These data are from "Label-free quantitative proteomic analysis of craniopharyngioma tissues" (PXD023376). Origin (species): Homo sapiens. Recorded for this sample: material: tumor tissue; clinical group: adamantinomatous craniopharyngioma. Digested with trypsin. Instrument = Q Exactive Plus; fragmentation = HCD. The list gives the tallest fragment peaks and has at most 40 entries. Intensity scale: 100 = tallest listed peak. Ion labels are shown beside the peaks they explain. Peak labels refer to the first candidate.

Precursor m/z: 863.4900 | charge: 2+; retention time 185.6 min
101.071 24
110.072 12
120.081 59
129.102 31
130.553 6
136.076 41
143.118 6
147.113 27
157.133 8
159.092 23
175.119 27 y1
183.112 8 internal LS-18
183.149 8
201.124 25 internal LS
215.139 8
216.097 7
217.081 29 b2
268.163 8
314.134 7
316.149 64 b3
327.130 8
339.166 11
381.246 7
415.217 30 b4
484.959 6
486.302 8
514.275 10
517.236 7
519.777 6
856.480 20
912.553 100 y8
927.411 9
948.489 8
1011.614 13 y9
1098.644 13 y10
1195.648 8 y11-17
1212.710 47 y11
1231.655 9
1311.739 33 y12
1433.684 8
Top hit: TDVVVNSVPLDLVLSR (almost certain, 99%)
PTMs: none | Backbone bonds with an ion: 8 of 15 | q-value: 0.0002 | From protein: Protein mono-ADP-ribosyltransferase PARP14 (PARP14, Q460N5) | Position in protein: 1028-1043 | Taxon: Homo sapiens | Order not fixed by the main ion series: T1-D2, P9-S15